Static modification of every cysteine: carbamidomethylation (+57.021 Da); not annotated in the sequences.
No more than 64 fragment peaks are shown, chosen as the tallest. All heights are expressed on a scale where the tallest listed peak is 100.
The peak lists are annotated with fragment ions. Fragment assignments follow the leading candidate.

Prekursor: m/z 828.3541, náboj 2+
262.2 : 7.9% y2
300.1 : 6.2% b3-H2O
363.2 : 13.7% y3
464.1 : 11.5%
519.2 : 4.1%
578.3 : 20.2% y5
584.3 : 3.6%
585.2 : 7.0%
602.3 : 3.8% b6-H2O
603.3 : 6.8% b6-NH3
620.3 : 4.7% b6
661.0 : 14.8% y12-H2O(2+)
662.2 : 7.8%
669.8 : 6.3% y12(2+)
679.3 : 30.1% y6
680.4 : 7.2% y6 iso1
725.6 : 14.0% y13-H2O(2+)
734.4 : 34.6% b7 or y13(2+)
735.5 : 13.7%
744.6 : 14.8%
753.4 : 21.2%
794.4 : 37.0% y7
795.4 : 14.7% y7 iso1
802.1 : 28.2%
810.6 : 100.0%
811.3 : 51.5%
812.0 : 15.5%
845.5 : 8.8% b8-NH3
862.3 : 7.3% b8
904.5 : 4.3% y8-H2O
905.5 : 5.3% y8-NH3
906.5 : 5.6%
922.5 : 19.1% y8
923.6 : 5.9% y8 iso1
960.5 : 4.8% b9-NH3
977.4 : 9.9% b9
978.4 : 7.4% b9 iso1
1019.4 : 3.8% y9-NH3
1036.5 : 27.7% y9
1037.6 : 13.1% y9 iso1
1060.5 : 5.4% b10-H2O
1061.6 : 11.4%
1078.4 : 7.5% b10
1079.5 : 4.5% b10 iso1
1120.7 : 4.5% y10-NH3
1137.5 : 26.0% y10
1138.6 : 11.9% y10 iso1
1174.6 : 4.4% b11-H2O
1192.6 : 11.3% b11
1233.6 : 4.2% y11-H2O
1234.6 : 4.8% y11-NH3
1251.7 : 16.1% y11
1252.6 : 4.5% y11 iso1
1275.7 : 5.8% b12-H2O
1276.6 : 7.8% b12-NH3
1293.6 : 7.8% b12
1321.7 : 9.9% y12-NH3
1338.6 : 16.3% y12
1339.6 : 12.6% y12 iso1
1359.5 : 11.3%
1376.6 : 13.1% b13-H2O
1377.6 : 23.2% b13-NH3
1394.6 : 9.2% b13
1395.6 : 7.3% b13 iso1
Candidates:
1. STESNTNQDTNTTKD (99%)
PTMs: none; Molecular formula: C62H102N20O33; Monoisotopic mass: 1654.6918 Da; Share of listed intensity explained: 64%; Bond coverage: 11 of 14; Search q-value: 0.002; From protein: Uncharacterized protein (NWMN_0364, A0A0H3K685); Protein positions: 30-44; Neutral mass: 1654.694 Da

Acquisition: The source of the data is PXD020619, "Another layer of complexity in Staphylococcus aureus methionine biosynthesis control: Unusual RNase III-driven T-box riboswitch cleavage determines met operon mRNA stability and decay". The biological material was derived from Staphylococcus aureus subsp. aureus str. Newman. The sample: strain: Newman; material: cells; medium: chemically defined medium without methionine; treatment: methionine addition after methionine deprivation; dose: 10 mM methionine. Peptides were produced with trypsin as the protease. Expect fragment mass errors of up to 0.5 m/z.